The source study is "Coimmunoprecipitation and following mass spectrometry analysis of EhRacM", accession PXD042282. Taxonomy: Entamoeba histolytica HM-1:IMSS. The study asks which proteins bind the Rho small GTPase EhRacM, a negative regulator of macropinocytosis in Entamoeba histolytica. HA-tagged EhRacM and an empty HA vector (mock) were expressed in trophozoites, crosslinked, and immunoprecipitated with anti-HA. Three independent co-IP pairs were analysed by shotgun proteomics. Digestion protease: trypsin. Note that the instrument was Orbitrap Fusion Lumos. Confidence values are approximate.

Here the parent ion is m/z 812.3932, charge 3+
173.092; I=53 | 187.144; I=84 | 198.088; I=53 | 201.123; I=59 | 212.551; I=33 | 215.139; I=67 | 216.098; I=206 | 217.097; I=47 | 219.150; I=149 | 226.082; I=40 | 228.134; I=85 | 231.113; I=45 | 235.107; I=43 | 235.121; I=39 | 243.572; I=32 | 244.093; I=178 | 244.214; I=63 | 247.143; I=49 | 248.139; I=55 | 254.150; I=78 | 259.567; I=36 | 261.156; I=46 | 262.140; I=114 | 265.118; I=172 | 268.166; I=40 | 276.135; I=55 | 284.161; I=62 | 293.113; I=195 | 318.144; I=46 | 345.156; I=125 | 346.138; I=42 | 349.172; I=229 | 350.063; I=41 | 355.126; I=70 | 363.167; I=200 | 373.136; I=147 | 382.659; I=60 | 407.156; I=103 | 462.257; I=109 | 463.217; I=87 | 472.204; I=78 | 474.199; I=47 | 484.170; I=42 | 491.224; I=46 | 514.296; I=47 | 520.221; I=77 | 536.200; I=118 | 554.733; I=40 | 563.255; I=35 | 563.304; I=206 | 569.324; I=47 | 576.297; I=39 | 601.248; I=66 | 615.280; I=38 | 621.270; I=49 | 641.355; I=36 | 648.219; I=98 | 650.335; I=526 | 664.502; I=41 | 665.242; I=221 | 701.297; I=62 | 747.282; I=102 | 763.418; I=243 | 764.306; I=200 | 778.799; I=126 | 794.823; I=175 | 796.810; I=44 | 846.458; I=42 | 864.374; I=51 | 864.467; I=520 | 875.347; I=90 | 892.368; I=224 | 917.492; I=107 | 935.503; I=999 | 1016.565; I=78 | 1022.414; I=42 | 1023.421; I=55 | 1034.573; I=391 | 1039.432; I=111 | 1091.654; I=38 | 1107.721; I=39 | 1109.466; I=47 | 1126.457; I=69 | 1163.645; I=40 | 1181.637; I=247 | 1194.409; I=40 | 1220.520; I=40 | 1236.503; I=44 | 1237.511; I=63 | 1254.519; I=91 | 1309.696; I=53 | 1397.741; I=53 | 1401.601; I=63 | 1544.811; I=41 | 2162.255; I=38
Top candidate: YENEEVQFSQFVATLSTLSDK
Probability: 99%
Close rivals: none found
Error: +1.5 ppm; Bond coverage: 18 of 20; Taxon: Entamoeba histolytica; Order taken from the database: Y1-E2, D20-K21
Fragment annotation: 262.140 -> y2 | 349.172 -> y3 | 462.257 -> y4 | 563.304 -> y5 | 650.335 -> y6 | 763.418 -> y7 | 864.467 -> y8 | 935.503 -> y9 | 1034.573 -> y10 | 1181.637 -> y11 | 1309.696 -> y12 | 293.113 -> b2 | 407.156 -> b3 | 536.200 -> b4 | 665.242 -> b5 | 764.306 -> b6 | 892.368 -> b7 | 1039.432 -> b8 | 1126.457 -> b9 | 1254.519 -> b10 | 1401.601 -> b11 | 846.458 -> y8-H2O | 917.492 -> y9-H2O | 1016.565 -> y10-H2O | 648.219 -> b5-NH3 | 747.282 -> b6-NH3 | 875.347 -> b7-NH3 | 1022.414 -> b8-NH3 | 1236.503 -> b10-H2O | 1237.511 -> b10-NH3 | 265.118 -> a2 | 864.374 -> a7 | 173.092 -> internal-AT | 187.144 -> internal-TL-CO | 198.088 -> internal-SQ-H2O | 201.123 -> internal-LS | 215.139 -> internal-TL | 216.098 -> internal-SQ | 217.097 -> internal-FS-H2O | 219.150 -> internal-FV-CO | 226.082 -> internal-EN-H2O | 228.134 -> internal-VQ | 235.107 -> internal-FS | 244.093 -> internal-EN | 247.143 -> internal-FV | 248.139 -> internal-QF-CO | 276.135 -> internal-QF | 345.156 -> internal-QFS-H2O | 355.126 -> internal-ENE-H2O | 363.167 -> internal-QFS | 373.136 -> internal-ENE | 472.204 -> internal-NEEV | 491.224 -> internal-QFSQ